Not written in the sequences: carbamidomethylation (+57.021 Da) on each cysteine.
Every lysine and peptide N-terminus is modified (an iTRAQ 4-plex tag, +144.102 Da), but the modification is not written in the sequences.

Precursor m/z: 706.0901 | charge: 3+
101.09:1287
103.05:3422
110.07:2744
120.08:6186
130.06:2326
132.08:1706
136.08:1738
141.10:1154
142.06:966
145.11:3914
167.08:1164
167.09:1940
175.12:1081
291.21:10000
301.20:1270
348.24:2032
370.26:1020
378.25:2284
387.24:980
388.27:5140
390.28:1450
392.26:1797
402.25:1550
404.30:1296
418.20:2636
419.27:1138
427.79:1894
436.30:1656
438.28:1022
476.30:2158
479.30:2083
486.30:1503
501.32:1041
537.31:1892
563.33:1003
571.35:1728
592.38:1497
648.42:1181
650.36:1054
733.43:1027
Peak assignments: 291.21 is y1 | 145.11 is cleaved tag | 378.25 is y2 | 479.30 is y3 | 427.79 is b5-17^2 | 436.30 is b5^2 | 486.30 is b3 | 592.38 is y4 | 387.24 is b2
First choice: IEVIKPGDLGVDLTSK - fairly high, 90%
Precursor error: -1.5 ppm
Bonds covered: 7 of 15
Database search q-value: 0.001
Organism: Homo sapiens
Measured neutral mass: 2115.248 Da
Stretches of unproven order: I1-E2, I4-K5, P6-D12

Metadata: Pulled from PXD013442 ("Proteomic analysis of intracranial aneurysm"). The sample is from Homo sapiens. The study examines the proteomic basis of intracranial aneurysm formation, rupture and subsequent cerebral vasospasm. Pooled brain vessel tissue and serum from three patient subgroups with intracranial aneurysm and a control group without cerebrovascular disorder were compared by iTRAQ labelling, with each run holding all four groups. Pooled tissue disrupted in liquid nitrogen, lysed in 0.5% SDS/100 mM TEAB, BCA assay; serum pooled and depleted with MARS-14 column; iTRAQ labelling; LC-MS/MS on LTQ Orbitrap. Protease used: trypsin. Fragmentation by HCD; spectra measured on LTQ Orbitrap.